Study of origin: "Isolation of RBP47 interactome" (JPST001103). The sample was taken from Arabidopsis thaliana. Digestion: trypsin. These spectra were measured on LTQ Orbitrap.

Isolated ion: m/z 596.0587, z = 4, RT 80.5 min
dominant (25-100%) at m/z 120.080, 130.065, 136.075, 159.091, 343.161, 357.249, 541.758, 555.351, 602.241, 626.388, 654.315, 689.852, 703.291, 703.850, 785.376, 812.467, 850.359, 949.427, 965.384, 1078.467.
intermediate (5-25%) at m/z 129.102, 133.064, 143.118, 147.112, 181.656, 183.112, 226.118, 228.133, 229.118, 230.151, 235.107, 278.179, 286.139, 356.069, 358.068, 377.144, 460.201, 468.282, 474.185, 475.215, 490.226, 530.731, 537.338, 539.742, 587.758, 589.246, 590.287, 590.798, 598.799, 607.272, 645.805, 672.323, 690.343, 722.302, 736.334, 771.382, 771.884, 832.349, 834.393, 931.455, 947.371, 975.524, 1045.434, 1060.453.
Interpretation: SREPEKEPEPQVYWAPTPLK
Confidence: 0.99
Not ruled out: n/a
Modifications: none; Chemical formula: C109H165N27O33; Theoretical neutral mass: 2380.2063 Da; Explained intensity: 35%; Residues the ladder does not order: S1-E9, P16-T17, P18-L19
Peak annotations: 129.102: y1-H2O; 136.075: Imm-Y; 147.112: y1; 159.091: Imm-W; 278.179: y5 2+; 357.249: y3; 537.338: y5-H2O; 541.758: b9 2+; 555.351: y5; 590.287: b10 2+; 626.388: y6; 645.805: b11-NH3 2+; 654.315: b11 2+; 703.850: b12 2+; 785.376: b13 2+; 812.467: y7; 975.524: y8